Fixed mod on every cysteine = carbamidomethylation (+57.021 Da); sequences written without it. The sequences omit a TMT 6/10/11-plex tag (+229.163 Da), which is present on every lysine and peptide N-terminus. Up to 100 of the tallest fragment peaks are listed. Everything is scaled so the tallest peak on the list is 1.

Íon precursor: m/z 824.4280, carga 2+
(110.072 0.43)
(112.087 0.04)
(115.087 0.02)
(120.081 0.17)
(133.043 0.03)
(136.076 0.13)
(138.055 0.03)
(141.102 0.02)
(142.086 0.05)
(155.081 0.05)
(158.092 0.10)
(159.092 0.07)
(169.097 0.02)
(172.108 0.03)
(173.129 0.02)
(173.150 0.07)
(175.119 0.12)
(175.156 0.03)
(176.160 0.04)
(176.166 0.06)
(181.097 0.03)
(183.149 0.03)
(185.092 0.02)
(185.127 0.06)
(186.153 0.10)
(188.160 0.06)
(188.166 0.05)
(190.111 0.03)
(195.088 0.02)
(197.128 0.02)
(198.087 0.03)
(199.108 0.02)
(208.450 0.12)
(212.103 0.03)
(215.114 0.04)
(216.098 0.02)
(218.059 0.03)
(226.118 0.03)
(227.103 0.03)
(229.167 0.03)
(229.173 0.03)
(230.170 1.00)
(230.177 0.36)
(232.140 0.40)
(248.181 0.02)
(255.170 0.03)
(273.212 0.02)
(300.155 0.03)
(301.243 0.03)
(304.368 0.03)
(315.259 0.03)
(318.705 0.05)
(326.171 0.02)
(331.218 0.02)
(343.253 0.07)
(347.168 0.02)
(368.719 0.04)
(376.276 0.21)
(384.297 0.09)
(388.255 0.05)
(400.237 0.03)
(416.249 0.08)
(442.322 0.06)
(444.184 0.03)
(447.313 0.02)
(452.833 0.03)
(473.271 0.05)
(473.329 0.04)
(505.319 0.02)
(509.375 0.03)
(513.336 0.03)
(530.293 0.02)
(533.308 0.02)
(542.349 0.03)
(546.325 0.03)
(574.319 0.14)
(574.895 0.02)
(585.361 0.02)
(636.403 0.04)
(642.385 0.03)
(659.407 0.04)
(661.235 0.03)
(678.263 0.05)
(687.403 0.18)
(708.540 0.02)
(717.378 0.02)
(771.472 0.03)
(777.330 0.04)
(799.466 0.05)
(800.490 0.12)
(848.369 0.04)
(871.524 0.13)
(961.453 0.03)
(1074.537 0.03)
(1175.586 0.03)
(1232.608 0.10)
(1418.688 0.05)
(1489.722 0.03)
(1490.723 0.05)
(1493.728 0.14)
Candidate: WGTLLAVGCNDGR (0.99)
Calculated mass: 1646.8402 Da; Mass error: +0.8 ppm; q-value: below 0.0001; Species: Homo sapiens; Order not fixed by the main ion series: G8-N10
Ion assignments: imm(R-NH3) at 112.087; imm(C(cam)) at 133.043; y1-NH3+ at 158.092; imm(W) at 159.092; y1+ at 175.119; y2-NH3+ at 215.114; tag ion at 230.170; y2+ at 232.140; y3+ at 347.168; a1+ at 388.255; b1+ at 416.249; y4-NH3+ at 444.184; b2+ at 473.271; a3+ at 546.325; b3+ at 574.319; a4+ at 659.407; y6-NH3+ at 661.235; y6+ at 678.263; b4+ at 687.403; y7+ at 777.330; b5+ at 800.490; y8+ at 848.369; b6+ at 871.524; y9+ at 961.453; y10+ at 1074.537; y11+ at 1175.586; y12+ at 1232.608

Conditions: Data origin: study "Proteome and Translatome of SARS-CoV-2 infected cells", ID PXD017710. The analysed material came from Homo sapiens. Digestion: trypsin. Instrument and fragmentation method: Q Exactive HF, HCD.